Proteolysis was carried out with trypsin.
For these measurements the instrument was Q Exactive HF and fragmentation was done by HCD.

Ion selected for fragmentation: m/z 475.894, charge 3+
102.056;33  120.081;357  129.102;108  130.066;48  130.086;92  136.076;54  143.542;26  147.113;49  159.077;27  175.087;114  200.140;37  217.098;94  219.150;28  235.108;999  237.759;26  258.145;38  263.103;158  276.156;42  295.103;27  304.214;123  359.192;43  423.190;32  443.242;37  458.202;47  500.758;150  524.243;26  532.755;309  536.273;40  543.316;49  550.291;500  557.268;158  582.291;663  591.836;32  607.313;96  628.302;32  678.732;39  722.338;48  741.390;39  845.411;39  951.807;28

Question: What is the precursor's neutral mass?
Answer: Taking the proton mass 1.00728 off the m/z and then multiplying by 3 gives 1424.660 Da.

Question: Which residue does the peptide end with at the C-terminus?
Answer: K (lysine).

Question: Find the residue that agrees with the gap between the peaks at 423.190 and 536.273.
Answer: The gap is 113.083, which matches leucine or isoleucine (L/I), residue mass 113.084.

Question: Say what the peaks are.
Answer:
y1+: 147.11
y2+: 276.16
y3+: 423.19
y4+: 536.27
y5+: 607.31
y6+: 722.34
y9++: 532.76
y10++: 582.29
b2+: 263.10
y1-H2O+: 129.10
y1-NH3+: 130.09
y2-H2O+: 258.15
y2-NH3++: 130.07
y3-CH4SO+: 359.19
y5-CH4SO+: 543.32
y9-CH4SO++: 500.76
y9-NH3++: 524.24
y10-CH4SO++: 550.29
a2+: 235.11
int. DRAN(deam): 458.20
imm(E): 102.06
imm(F): 120.08

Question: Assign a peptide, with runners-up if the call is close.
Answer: DFVDRAN(deam)AIM(ox)EK
Posterior probability: 99%

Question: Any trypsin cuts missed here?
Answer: The number of missed sites is 1: after R5.